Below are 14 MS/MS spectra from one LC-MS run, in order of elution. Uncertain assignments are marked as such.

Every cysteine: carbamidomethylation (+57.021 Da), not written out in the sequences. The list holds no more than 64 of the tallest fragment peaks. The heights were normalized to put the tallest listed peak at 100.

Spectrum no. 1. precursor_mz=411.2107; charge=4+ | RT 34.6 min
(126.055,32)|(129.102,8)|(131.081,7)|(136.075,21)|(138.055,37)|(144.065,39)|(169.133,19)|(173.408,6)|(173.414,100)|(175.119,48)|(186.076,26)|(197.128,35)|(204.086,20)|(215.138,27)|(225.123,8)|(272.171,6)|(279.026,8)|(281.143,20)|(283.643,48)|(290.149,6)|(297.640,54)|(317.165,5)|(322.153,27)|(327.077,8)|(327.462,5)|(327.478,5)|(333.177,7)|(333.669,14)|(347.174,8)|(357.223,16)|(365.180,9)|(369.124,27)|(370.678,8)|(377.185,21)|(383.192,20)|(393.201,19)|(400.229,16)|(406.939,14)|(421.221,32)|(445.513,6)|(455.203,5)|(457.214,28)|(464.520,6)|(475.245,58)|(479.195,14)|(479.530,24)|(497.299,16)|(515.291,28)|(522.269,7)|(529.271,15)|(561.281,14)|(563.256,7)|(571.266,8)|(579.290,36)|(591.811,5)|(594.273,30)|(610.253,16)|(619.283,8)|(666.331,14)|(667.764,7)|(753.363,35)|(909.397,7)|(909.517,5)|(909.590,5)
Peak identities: 175.119 [y1 +R], 272.171 [y2 +P], 400.229 [y3 +Q], 529.271 [y4 +E], 666.331 [y5 +H], 333.669 [y5++], 753.363 [y6 +S], 377.185 [y6++], 475.245 [y8++ +PV], 317.165 [y8+++], 457.214 [b5], 594.273 [b6 +H], 297.640 [b6++], 347.174 [b7++ +V], 421.221 [internal PVSH]
Putative IDs:
- ARGGDHVPVSHEQPR (confidence 99%)
Monoisotopic mass: 1640.8131 Da | Cleavages seen: 9 of 14 | Source protein: Solute carrier family 38 member 10 (SLC38A10, Q9HBR0) | Neutral mass: 1640.814 Da | Order taken from the database: A1-D5, P8-V9

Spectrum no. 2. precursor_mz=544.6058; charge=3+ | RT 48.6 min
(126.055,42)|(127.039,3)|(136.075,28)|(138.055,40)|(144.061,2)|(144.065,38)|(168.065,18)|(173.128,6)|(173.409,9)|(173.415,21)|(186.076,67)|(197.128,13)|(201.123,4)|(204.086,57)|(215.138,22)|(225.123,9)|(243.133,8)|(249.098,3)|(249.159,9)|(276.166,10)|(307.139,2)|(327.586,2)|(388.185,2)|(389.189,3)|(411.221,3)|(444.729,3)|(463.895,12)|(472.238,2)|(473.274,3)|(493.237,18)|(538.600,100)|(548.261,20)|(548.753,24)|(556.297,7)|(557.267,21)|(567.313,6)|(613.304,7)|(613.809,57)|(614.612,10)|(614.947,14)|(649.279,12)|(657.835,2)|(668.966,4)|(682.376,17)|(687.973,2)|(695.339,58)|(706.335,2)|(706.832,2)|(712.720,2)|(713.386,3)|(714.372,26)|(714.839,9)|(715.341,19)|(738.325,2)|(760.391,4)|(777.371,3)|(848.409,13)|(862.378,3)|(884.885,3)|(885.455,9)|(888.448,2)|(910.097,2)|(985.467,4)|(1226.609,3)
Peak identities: 276.166 [y2 +TR], 649.279 [y5 +EDE], 777.371 [y6 +K], 389.189 [y6++], 848.409 [y7 +A], 985.467 [y8 +H], 493.237 [y8++], 557.267 [y9++ +Q], 1226.609 [y10 +I], 613.809 [y10++], 695.339 [y11++ +Y], 463.895 [y11+++], 243.133 [b2 +EL], 548.261 [y9-H2O++], 548.753 [y9-NH3++], 225.123 [b2-H2O], 388.185 [b3-H2O], 215.138 [a2], 538.600 [prec-H2O+++], 136.075 [immonium Y]
Putative IDs:
- ELYIQHAKEDETR (confidence 99%)
Monoisotopic mass: 1630.7951 Da | Cleavages seen: 8 of 12 | Source protein: Transcription factor A, mitochondrial (TFAM, Q00059) | Neutral mass: 1630.796 Da | Order taken from the database: E1-L2, E9-E11, T12-R13

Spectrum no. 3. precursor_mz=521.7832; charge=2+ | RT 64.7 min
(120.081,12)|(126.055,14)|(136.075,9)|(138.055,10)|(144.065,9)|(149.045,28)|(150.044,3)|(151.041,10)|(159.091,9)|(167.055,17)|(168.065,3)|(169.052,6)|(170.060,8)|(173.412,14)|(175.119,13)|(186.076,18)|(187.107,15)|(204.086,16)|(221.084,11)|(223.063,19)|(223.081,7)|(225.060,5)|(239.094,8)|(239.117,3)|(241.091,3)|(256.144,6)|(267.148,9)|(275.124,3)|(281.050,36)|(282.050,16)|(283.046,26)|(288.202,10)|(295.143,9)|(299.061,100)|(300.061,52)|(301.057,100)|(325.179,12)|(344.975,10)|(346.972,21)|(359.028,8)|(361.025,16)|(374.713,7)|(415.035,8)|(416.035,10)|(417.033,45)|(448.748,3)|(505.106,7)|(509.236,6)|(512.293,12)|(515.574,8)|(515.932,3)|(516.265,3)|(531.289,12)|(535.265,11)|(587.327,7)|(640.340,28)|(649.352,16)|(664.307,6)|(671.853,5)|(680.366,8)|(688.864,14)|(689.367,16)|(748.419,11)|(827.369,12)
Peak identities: 175.119 [y1 +R], 512.293 [y4 +SLH], 649.352 [y5 +H], 325.179 [y5++], 748.419 [y6 +V], 374.713 [y6++], 295.143 [b2 +FF], 267.148 [a2], 120.081 [immonium F]
Putative IDs:
- FFVHSLHR (confidence 90%)
Monoisotopic mass: 1041.5508 Da | Cleavages seen: 4 of 7 | Source protein: Pseudouridylate synthase RPUSD4, mitochondrial (RPUSD4, Q96CM3) | Neutral mass: 1041.552 Da | Order taken from the database: S5-H7

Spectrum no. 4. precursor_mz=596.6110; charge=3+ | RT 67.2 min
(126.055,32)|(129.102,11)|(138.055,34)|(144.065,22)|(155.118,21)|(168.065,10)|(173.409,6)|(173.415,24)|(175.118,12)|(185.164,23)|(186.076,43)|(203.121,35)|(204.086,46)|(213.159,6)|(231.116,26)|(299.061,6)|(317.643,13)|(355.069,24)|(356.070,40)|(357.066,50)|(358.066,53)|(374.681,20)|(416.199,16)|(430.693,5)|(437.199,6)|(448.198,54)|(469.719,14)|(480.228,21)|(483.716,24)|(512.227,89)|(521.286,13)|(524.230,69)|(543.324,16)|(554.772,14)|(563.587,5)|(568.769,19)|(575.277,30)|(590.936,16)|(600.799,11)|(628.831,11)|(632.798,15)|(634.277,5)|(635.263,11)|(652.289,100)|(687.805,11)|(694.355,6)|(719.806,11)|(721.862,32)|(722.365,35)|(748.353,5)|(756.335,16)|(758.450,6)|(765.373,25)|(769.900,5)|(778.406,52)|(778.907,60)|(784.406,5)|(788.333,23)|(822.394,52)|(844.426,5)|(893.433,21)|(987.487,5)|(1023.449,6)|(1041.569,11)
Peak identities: 175.118 [y1 +R], 437.199 [y3 +MM], 524.230 [y4 +S], 652.289 [y5 +Q], 765.373 [y6 +L], 822.394 [y7 +G], 893.433 [y8 +A], 719.806 [y13++], 788.333 [y14++ +H], 563.587 [y15+++ +L], 213.159 [b2 +VL], 748.353 [b7], 374.681 [b7++], 448.198 [b8++ +M(+15.99)], 483.716 [b9++ +A], 1023.449 [b10 +G], 512.227 [b10++], 568.769 [b11++ +L], 632.798 [b12++ +Q], 634.277 [y5-H2O], 635.263 [y5-NH3], 317.643 [y5-H2O++], 687.805 [y13-CH4SO++], 756.335 [y14-CH4SO++], 185.164 [a2], 575.277 [prec-CH4SO+++], 590.936 [prec-NH3+++]
Putative IDs:
- VLHHM(+15.99)GGM(+15.99)AGLQSMMR (confidence 99%)
Monoisotopic mass: 1786.8099 Da | Cleavages seen: 11 of 15 | Source protein: Signal recognition particle subunit SRP54 (SRP54, P61011) | Neutral mass: 1786.811 Da | Order taken from the database: H4-G7

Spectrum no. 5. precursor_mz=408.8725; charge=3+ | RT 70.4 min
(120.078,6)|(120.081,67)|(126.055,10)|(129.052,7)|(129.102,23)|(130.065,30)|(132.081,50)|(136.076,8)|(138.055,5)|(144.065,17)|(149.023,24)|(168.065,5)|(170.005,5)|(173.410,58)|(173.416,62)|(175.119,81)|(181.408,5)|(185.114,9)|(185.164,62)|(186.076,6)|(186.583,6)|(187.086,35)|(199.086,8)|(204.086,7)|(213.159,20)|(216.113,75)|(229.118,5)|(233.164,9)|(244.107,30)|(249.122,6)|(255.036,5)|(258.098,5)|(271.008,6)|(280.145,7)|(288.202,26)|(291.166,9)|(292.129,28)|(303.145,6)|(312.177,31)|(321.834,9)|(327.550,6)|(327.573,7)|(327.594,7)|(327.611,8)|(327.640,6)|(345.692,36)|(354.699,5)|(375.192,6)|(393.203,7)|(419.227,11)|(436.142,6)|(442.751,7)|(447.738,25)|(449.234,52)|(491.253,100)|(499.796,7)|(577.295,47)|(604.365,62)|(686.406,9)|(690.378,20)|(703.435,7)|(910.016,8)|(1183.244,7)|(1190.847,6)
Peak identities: 175.119 [y1 +R], 312.177 [y2 +H], 449.234 [y3 +H], 577.295 [y4 +Q], 690.378 [y5 +I], 345.692 [y5++], 419.227 [y6++ +F], 447.738 [y7++ +G], 491.253 [y8++ +S], 244.107 [b2 +GW], 216.113 [a2], 303.145 [a3], 292.129 [internal SGF], 120.081 [immonium F]
Putative IDs:
- GWSGFIQHHR (confidence 99%)
Monoisotopic mass: 1223.5948 Da | Cleavages seen: 8 of 9 | Source protein: Zinc finger protein GLI4 (GLI4, P10075) | Neutral mass: 1223.596 Da | Order taken from the database: G1-W2

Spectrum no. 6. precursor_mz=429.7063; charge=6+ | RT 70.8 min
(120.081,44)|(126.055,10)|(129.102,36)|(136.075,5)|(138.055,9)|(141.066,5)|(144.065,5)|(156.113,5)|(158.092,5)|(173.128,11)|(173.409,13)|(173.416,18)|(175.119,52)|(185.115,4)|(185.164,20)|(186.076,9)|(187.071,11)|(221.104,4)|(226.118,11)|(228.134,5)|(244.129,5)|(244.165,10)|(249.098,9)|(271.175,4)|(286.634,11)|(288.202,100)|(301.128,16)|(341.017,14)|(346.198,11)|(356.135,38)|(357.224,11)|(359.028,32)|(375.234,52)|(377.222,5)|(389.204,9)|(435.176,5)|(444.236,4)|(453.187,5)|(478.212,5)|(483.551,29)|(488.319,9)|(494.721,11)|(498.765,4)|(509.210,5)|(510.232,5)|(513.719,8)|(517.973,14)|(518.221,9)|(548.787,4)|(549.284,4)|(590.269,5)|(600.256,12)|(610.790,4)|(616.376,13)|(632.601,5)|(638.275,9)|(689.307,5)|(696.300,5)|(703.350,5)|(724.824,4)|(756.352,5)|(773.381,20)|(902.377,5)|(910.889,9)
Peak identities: 175.119 [y1 +R], 288.202 [y2 +L], 375.234 [y3 +S], 488.319 [y4 +L], 616.376 [y5 +Q], 377.222 [y6++ +H], 498.765 [y8++ +NE], 187.071 [b2 +AD], 724.824 [b12++], 483.551 [b12+++], 910.889 [b15++ +ENE], 158.092 [y1-NH3], 271.175 [y2-NH3], 357.224 [y3-H2O], 902.377 [b15-NH3++], 244.129 [internal DK], 301.128 [internal YH], 509.210 [internal NEHQ], 120.081 [immonium F], 136.075 [immonium Y]
Putative IDs:
- ADKDYHFKVDNDENEHQLSLR (confidence 90%)
Monoisotopic mass: 2572.1942 Da | Cleavages seen: 9 of 20 | Source protein: Nucleophosmin (NPM1, P06748) | Neutral mass: 2572.194 Da | Order taken from the database: A1-D2, K3-D12, N14-E15

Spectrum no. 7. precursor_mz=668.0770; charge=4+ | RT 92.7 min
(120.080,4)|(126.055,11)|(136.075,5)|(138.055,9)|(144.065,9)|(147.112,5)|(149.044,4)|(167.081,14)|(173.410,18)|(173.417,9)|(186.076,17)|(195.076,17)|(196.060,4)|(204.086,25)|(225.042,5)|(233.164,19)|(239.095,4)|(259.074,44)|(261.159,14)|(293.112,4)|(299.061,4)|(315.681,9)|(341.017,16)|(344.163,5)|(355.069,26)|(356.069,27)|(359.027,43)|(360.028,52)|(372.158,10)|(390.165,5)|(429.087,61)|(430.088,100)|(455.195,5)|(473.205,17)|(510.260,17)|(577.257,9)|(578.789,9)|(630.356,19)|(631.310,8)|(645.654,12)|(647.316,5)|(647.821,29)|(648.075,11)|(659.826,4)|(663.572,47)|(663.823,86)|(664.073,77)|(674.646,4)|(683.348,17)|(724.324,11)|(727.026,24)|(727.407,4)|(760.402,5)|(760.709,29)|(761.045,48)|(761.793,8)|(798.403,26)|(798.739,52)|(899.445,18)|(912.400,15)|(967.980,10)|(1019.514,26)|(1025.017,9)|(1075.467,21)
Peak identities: 147.112 [y1 +K], 630.356 [y6], 315.681 [y6++], 1019.514 [y9 +PYE], 510.260 [y9++], 578.789 [y10++ +H], 647.316 [y11++ +H], 760.402 [y13++ +LL], 899.445 [y15++ +YD], 967.980 [y16++ +H], 645.654 [y16+++], 683.348 [y17+++ +L], 727.026 [y18+++ +M], 760.709 [y19+++ +T], 798.403 [y20+++ +I], 390.165 [b3 +EM(+15.99)I], 259.074 [b2-H2O], 372.158 [b3-H2O], 473.205 [b4-H2O], 663.572 [prec-H2O++++], 663.823 [prec-NH3++++], 136.075 [immonium Y], 664.073 [prec-NH3++++ isotope], 761.045 [y19+++ isotope], 798.739 [y20+++ isotope]
Putative IDs:
- EM(+15.99)ITMLHYDLLHHPYEPSGNKK (confidence 99%)
Monoisotopic mass: 2668.2778 Da | Cleavages seen: 12 of 21 | Source protein: Cell division cycle 5-like protein (CDC5L, Q99459) | Neutral mass: 2668.279 Da | Order taken from the database: E1-M2, Y8-D9, P14-E16, P17-K21

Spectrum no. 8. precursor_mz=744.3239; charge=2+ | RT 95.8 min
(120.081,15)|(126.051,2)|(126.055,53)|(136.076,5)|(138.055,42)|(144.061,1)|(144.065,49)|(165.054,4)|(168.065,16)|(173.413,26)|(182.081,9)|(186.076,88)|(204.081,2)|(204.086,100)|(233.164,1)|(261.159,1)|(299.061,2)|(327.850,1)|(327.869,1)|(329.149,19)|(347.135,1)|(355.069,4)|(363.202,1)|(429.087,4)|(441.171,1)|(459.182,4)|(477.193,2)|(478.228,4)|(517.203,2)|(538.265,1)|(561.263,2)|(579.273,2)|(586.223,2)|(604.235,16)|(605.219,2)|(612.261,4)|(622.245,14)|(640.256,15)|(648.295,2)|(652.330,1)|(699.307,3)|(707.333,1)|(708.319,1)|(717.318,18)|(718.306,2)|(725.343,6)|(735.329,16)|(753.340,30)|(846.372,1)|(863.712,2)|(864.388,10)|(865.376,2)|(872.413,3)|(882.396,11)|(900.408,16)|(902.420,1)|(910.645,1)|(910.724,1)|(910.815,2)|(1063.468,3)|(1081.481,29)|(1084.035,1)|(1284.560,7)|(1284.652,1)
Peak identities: 478.228 [b4], 735.329 [b6 +QE], 622.245 [y5-NH3], 717.318 [b6-H2O], 718.306 [b6-NH3], 707.333 [a6], 120.081 [immonium F], 136.076 [immonium Y]
Putative IDs:
- KDSFQENEDGYR (confidence 60%)
Neutral mass: 1486.633 Da

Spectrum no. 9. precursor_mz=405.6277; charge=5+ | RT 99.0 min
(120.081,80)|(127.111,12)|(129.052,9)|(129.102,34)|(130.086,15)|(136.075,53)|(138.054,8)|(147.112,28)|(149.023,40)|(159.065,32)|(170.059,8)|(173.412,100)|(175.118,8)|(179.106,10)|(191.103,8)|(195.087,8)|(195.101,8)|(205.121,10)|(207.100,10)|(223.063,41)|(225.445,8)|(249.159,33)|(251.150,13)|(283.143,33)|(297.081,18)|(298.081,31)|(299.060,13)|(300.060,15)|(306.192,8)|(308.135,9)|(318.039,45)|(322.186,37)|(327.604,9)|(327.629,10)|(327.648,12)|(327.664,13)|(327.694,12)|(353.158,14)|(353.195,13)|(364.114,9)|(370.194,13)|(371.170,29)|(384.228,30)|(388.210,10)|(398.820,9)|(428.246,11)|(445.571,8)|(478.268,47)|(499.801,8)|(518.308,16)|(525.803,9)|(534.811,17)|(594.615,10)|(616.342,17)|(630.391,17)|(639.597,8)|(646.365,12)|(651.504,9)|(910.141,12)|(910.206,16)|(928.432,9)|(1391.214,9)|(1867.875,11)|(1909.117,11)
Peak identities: 147.112 [y1 +K], 630.391 [y6], 384.228 [y7++ +H], 478.268 [y9++ +TS], 534.811 [y10++ +L], 616.342 [y11++ +Y], 322.186 [b3 +ALH], 518.308 [b5 +PV], 646.365 [b6 +Q], 129.102 [y1-H2O], 130.086 [y1-NH3], 525.803 [y10-H2O++], 120.081 [immonium F], 136.075 [immonium Y]
Putative IDs:
- ALHPVQFYLTSHGGQLKK (confidence 99%)
Monoisotopic mass: 2023.1003 Da | Cleavages seen: 9 of 17 | Source protein: tRNA methyltransferase 10 homolog A (TRMT10A, Q8TBZ6) | Neutral mass: 2023.102 Da | Order taken from the database: A1-H3, P4-V5, T10-S11, G13-K17

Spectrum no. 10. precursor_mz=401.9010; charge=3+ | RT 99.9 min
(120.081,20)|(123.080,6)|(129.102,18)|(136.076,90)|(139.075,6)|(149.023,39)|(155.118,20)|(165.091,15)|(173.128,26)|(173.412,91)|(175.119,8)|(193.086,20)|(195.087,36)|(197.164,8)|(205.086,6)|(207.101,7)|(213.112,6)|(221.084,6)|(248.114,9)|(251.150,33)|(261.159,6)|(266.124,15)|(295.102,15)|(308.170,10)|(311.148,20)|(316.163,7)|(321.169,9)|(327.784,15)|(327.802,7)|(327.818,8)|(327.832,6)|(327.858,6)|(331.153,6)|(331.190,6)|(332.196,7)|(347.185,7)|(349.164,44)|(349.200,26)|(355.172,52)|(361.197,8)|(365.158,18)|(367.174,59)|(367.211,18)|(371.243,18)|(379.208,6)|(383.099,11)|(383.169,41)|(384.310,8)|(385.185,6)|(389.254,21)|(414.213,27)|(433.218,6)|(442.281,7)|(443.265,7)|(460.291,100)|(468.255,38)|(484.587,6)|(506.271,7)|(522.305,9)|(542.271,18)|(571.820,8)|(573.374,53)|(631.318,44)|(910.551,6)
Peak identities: 355.172 [y4], 468.255 [y5 +L], 631.318 [y6 +Y], 316.163 [y6++], 389.254 [b3 +KFL], 460.291 [b4 +A], 573.374 [b5 +L], 522.305 [b9++], 371.243 [b3-H2O], 442.281 [b4-H2O], 443.265 [b4-NH3], 266.124 [internal HGA], 308.170 [internal LHG], 332.196 [internal FLA], 379.208 [internal LHGA], 414.213 [internal YLH], 120.081 [immonium F], 136.076 [immonium Y]
Putative IDs:
- KFLALYLHGAA (confidence 99%)
Monoisotopic mass: 1202.6812 Da | Cleavages seen: 6 of 10 | Source protein: Large ribosomal subunit protein mL37 (MRPL37, Q9BZE1) | Neutral mass: 1202.681 Da | Order taken from the database: K1-L3, H8-G9

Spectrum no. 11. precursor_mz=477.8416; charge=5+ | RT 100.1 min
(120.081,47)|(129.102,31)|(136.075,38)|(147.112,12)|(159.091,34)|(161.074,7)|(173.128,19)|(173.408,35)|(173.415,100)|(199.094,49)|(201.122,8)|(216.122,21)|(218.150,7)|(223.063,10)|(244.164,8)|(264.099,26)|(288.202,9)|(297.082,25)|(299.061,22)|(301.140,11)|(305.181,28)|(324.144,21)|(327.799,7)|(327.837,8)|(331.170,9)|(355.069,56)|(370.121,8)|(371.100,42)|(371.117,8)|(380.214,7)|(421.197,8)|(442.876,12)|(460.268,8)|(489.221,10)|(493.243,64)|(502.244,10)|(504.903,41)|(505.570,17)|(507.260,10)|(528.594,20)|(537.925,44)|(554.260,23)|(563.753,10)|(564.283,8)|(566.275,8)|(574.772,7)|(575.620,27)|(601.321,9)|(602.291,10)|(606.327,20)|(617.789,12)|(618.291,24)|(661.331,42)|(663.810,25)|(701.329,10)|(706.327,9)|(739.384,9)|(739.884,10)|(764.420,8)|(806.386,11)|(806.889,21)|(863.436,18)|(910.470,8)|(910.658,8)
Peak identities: 147.112 [y1 +K], 218.150 [y2 +A], 305.181 [y3 +S], 493.243 [y5 +GM], 564.283 [y6 +A], 661.331 [y7 +P], 331.170 [y7++], 201.122 [b2 +LS], 663.810 [b13++], 442.876 [b13+++], 504.903 [b14+++ +W], 806.386 [b15++ +V], 537.925 [b15+++], 575.620 [b16+++ +L], 129.102 [y1-H2O], 173.128 [a2], 159.091 [immonium W]
Putative IDs:
- LSSESHHGGSPIHWVLPAGMSAK (confidence 90%)
Monoisotopic mass: 2384.1695 Da | Cleavages seen: 10 of 22 | Source protein: YTH domain-containing protein 1 (YTHDC1, Q96MU7) | Neutral mass: 2384.172 Da | Order taken from the database: L1-S2, S3-H13, G19-M20

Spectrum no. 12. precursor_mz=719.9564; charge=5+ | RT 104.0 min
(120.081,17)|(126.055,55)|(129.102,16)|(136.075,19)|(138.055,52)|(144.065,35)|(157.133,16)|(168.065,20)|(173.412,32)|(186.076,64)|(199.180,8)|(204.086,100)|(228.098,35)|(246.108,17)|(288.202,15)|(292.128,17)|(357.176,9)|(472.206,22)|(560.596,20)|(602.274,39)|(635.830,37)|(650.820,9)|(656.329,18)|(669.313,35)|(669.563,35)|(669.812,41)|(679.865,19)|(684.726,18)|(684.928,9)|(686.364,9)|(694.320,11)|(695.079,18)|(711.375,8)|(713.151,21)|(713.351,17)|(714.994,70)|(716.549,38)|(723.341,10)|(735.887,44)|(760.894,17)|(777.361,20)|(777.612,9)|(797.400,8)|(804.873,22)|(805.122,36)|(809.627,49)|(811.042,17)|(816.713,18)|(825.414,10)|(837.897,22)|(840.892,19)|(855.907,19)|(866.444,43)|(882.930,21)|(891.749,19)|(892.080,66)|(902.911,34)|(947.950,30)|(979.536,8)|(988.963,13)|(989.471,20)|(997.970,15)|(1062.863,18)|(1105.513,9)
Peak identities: 866.444 [y7], 979.536 [y8 +I], 635.830 [y10++ +YQ], 735.887 [y12++ +TV], 760.894 [b14++], 825.414 [b15++ +E], 882.930 [b16++ +D], 997.970 [b18++ +ET], 988.963 [b18-H2O++], 1105.513 [b20-NH3++], 716.549 [prec-NH3^5], 136.075 [immonium Y], 989.471 [b18-H2O++ isotope]
Putative IDs:
- GIELAVRPHSAPEYEDETMTVYQIPIHSEQR (confidence 90%)
Monoisotopic mass: 3594.7413 Da | Cleavages seen: 8 of 30 | Source protein: Zinc phosphodiesterase ELAC protein 2 (ELAC2, Q9BQ52) | Neutral mass: 3594.746 Da | Order taken from the database: G1-Y14, E17-T18, T20-V21, Y22-Q23, P25-R31

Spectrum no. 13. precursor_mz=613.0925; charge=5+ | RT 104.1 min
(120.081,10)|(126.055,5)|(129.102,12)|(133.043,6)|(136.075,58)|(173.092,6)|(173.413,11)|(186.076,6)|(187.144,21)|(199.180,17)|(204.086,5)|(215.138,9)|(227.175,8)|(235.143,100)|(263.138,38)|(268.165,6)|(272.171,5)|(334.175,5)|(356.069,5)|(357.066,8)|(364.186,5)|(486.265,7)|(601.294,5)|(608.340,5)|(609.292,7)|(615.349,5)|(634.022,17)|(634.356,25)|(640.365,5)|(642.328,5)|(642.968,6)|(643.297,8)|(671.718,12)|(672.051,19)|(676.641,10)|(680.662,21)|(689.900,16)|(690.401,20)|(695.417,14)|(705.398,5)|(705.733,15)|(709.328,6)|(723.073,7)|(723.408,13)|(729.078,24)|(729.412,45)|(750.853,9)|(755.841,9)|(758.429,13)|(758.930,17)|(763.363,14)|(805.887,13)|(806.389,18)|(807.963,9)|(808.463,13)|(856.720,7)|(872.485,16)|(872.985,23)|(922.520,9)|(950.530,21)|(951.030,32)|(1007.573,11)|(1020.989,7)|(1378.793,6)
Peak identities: 763.363 [y13++], 642.968 [y16+++ +TYH], 680.662 [y17+++ +L], 263.138 [b2 +YV], 364.186 [b3 +T], 129.102 [y1-H2O], 235.143 [a2], 133.043 [immonium C(cam)], 136.075 [immonium Y], 643.297 [y16+++ isotope]
Putative IDs:
- YVTLCDNGVLTYHPSLHDYMQNVHGK (confidence 60%)
Neutral mass: 3060.426 Da

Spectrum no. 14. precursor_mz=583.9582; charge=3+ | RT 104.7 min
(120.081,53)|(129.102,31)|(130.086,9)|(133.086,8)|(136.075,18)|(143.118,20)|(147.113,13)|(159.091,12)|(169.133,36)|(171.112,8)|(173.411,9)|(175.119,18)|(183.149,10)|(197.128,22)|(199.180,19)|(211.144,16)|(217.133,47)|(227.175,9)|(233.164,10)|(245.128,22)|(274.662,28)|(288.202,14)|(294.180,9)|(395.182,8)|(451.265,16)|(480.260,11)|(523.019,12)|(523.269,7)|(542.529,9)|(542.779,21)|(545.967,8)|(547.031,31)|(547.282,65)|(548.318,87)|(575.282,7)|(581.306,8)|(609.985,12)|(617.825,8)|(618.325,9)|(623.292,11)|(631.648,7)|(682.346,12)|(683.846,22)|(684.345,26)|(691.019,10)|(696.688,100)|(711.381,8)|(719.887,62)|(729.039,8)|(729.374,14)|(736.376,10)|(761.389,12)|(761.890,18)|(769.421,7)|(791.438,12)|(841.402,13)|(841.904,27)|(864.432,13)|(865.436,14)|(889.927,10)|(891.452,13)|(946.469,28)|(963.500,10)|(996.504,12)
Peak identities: 175.119 [y1 +R], 288.202 [y2 +I], 729.374 [y5 +YFM], 548.318 [b5], 761.389 [b8-H2O], 120.081 [immonium F], 136.075 [immonium Y]
Putative IDs:
- ISFSLSGSGANYFMIR (confidence 90%)
Monoisotopic mass: 1748.8556 Da | Cleavages seen: 4 of 15 | Source protein: Cadherin-related family member 2 (CDHR2, Q9BYE9) | Neutral mass: 1748.853 Da | Order taken from the database: I1-L5, S6-N11, Y12-M14

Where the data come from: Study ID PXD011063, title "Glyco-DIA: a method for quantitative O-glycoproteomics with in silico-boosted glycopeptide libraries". The sample was taken from Homo sapiens. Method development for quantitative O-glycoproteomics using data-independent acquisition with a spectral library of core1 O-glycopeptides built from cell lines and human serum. Serum digested with trypsin after RapiGest, reduction and alkylation; C18 cleanup; neuraminidase desialylation; Jacalin lectin weak affinity chromatography for T/Tn glycopeptides; high-pH fractionation; Orbitrap Fusion HCD DDA. Recorded for this sample: material: cells; extract: tryptic digest, VVA lectin enrichment (Tn glycopeptides). Proteolytic enzyme: trypsin. Instrument: Orbitrap Fusion, HCD.